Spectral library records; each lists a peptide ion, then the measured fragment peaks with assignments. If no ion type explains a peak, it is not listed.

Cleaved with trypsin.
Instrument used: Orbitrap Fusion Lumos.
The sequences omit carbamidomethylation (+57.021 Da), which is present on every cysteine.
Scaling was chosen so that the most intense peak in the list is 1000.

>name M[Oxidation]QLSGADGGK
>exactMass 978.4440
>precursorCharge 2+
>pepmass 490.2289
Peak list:
101.071 / 244 [imm. Q]
129.102 / 981 [y(1)-H2O]
130.086 / 356 [y(1)-NH3]
147.113 / 846 [y(1)]
187.108 / 193 [y(2)-NH3]
216.098 / 189 [int SGA]
244.127 / 176 [y(3)-NH3]
258.144 / 281 [int LSG]
261.155 / 545 [y(3)]
276.100 / 250 [b(2)]
344.163 / 383 [y(8)-NH3^2]
376.184 / 257 [y(4)]
504.242 / 412 [y(6)]
591.271 / 1000 [y(7)]
704.355 / 472 [y(8)]
How sure: confident, 99%

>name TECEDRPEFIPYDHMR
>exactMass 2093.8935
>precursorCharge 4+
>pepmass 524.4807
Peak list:
175.119 / 24 [y(1)]
203.103 / 136 [a(2)]
227.103 / 13 [int PE]
231.098 / 48 [b(2)]
272.070 / 13 [int EC-H2O]
290.080 / 11 [int EC]
306.160 / 21 [y(2)]
376.151 / 30 [int PYD]
401.177 / 10 [int EDR]
426.195 / 12 [y(3)-NH3]
443.219 / 181 [y(3)]
498.231 / 19 [int EDRP]
513.211 / 12 [int PYDH]
558.246 / 123 [y(4)]
561.211 / 19 [int CEDR]
644.252 / 11 [int PYDHM]
721.310 / 193 [y(5)]
800.354 / 21 [y(6)-H2O]
801.342 / 45 [y(6)-NH3]
818.363 / 1000 [y(6)]
931.443 / 17 [y(7)]
1017.403 / 41 [b(8)]
1146.445 / 10 [b(9)-H2O]
1164.469 / 40 [b(9)]
1704.786 / 39 [y(13)]
1864.816 / 12 [y(14)]
How sure: confident, 99%

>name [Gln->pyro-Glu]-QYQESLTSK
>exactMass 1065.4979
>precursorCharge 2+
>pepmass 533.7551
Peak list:
129.102 / 691 [y(1)-H2O]
130.086 / 284 [y(1)-NH3]
136.076 / 642 [imm. Y]
147.113 / 482 [y(1)]
234.145 / 510 [y(2)]
247.108 / 1000 [a(2)]
275.103 / 270 [b(2)]
335.194 / 652 [y(3)]
403.162 / 470 [b(3)]
646.336 / 400 [y(6)-H2O]
664.352 / 793 [y(6)]
774.400 / 425 [y(7)-H2O]
775.392 / 588 [y(7)-NH3]
How sure: confident, 99%

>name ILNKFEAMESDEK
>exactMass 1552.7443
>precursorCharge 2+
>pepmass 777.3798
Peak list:
199.180 / 764 [a(2)]
227.175 / 345 [b(2)]
258.145 / 293 [y(2)-H2O]
276.155 / 185 [y(2)]
341.218 / 116 [b(3)]
348.154 / 126 [int FEA]
391.181 / 117 [y(3)]
478.214 / 269 [y(4)]
607.260 / 263 [y(5)]
664.289 / 103 [y(11)^2]
738.292 / 171 [y(6)]
768.853 / 110 [parent-NH3^2]
809.334 / 436 [y(7)]
920.357 / 97 [y(8)-H2O]
938.375 / 504 [y(8)]
1067.442 / 101 [y(9)-H2O]
1085.438 / 1000 [y(9)]
1213.525 / 222 [y(10)]
1310.548 / 214 [y(11)-NH3]
1327.576 / 321 [y(11)]
How sure: confident, 99%